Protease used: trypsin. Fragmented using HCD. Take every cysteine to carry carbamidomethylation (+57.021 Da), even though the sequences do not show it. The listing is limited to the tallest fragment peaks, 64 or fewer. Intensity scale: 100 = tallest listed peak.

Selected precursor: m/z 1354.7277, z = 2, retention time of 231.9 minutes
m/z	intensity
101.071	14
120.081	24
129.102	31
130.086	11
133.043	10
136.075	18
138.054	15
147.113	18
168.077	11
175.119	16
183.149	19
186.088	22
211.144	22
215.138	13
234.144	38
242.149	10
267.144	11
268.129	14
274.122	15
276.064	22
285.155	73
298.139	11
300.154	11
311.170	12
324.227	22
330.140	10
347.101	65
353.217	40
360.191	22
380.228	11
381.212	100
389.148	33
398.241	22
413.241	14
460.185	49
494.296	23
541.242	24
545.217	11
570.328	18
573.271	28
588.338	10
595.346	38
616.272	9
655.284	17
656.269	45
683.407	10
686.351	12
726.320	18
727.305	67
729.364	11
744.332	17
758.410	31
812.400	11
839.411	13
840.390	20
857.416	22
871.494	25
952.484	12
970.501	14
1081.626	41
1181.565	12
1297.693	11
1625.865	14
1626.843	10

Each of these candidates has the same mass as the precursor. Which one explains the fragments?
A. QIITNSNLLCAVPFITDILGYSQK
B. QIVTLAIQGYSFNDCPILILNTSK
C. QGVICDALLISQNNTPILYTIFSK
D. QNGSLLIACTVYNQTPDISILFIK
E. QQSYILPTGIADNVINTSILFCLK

Candidate C, QGVICDALLISQNNTPILYTIFSK.

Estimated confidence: confident, 99%
What each peak is:
y1 147.113
y2 234.144
y3 381.212
y4 494.296
y5 595.346
y6 758.410
y7 871.494
y9 1081.626
y14 1625.865
b2 186.088
b3 285.155
b4 398.241
b7 744.332
b8 857.416
b9 970.501
y1-H2O 129.102
y1-NH3 130.086
b2-H2O 168.077
b3-H2O 267.144
b3-NH3 268.129
b4-H2O 380.228
b5-NH3 541.242
b6-H2O 655.284
b6-NH3 656.269
b7-H2O 726.320
b7-NH3 727.305
b8-H2O 839.411
b8-NH3 840.390
b9-H2O 952.484
a1 101.071
int. PI-CO 183.149
int. PI 211.144
int. TI 215.138
int. IC 274.122
int. CD 276.064
int. DAL 300.154
int. PIL 324.227
int. SQN 330.140
int. CDA 347.101
int. ICD 389.148
int. DALL 413.241
int. ICDA 460.185
int. PILYT 588.338
imm F 120.081
imm C(cam) 133.043
imm Y 136.075